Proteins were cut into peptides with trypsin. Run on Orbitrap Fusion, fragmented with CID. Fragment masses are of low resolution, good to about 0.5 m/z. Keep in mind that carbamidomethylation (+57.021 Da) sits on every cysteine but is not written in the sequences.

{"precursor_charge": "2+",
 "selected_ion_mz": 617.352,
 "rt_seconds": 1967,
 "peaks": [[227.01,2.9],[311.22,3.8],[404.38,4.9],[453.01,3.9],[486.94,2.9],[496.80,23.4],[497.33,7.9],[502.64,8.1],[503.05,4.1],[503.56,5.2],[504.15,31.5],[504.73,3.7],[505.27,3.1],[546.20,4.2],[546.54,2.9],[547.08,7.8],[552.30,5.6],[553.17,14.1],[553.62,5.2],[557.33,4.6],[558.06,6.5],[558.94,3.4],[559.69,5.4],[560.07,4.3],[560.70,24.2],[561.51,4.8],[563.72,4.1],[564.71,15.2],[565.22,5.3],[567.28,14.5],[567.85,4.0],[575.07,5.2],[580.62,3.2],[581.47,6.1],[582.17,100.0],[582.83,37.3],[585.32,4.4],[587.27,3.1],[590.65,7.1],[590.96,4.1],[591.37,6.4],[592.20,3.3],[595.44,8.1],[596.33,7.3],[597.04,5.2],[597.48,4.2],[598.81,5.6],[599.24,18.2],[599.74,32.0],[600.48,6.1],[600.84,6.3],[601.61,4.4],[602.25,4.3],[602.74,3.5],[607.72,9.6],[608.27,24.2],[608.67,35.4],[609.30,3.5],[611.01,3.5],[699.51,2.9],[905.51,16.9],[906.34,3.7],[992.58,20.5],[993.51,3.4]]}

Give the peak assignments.
404.38	y3 +QTR
567.28	y4 +Y
905.51	y7 +PLK
992.58	y8 +S
496.80	y8(2+)
560.70	y9(2+) +Q
311.22	b3-H2O
608.67	p-H2O(2+)
906.34	y7 13C
993.51	y8 13C

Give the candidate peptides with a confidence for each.
IQSPLKYQTR, near certain

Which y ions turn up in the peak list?
y3, y4, y7, y8 and y9.